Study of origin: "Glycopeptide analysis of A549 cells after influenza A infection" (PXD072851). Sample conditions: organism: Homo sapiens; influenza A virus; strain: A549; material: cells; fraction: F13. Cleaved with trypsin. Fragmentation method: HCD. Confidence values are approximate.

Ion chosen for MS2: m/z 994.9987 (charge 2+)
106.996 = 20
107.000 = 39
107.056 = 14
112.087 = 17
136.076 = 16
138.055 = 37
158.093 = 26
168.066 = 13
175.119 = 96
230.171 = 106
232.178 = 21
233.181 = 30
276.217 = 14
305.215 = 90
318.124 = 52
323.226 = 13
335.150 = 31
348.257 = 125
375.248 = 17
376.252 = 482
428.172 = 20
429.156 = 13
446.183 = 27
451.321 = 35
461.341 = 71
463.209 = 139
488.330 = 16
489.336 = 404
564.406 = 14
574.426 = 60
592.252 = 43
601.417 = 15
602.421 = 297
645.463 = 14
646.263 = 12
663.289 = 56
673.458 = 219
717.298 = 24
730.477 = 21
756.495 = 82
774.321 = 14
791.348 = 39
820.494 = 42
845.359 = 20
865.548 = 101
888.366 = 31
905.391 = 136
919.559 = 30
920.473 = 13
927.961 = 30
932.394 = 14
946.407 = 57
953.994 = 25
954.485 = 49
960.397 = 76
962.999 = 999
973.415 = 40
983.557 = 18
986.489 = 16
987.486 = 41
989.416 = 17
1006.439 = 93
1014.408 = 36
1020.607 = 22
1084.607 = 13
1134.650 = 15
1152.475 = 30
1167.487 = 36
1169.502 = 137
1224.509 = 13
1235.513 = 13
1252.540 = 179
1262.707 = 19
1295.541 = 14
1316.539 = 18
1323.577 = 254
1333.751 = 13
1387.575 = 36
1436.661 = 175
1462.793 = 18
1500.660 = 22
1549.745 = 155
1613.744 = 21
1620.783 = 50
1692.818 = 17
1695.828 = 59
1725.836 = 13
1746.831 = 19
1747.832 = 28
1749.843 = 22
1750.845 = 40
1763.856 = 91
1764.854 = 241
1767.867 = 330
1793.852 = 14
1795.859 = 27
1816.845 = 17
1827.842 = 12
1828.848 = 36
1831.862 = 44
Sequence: (+304.21)-ALLAM(+15.99)YTNQAEQC(+57.02)R
Posterior probability: 99%
Alternative assignments: n/a
Formula: C77[13C]7H138N22[15N]2O27S2; Precursor mass error: +2.4 ppm; Intensity explained: 70%; Cleavages seen: 13 of 13; Protein: Signal recognition particle subunit SRP72 (SRP72, O76094); Residues: 311-324; Species: Homo sapiens; Order not fixed by the main ion series: none
Fragment ions: 175.119 (y1) | 335.150 (y2) | 463.209 (y3) | 592.252 (y4) | 663.289 (y5) | 791.348 (y6) | 905.391 (y7) | 1006.439 (y8) | 1169.502 (y9) | 1316.539 (y10) | 1387.575 (y11) | 1500.660 (y12) | 1613.744 (y13) | 376.252 (b1) | 489.336 (b2) | 602.421 (b3) | 673.458 (b4) | 820.494 (b5) | 983.557 (b6) | 1084.607 (b7) | 158.093 (y1-NH3) | 318.124 (y2-NH3) | 446.183 (y3-NH3) | 646.263 (y5-NH3) | 774.321 (y6-NH3) | 888.366 (y7-NH3) | 989.416 (y8-NH3) | 1152.475 (y9-NH3) | 1252.540 (y10-CH4SO) | 1323.577 (y11-CH4SO) | 1436.661 (y12-CH4SO) | 1549.745 (y13-CH4SO) | 756.495 (b5-CH4SO) | 919.559 (b6-CH4SO) | 1020.607 (b7-CH4SO) | 1134.650 (b8-CH4SO) | 1262.707 (b9-CH4SO) | 1333.751 (b10-CH4SO) | 1462.793 (b11-CH4SO) | 348.257 (a1) | 461.341 (a2) | 574.426 (a3) | 645.463 (a4) | 962.999 (parent-CH4SO(2+)) | 986.489 (parent-NH3(2+)) | 112.087 (imm. R-NH3) | 136.076 (imm. Y) | 305.215 (whole tag)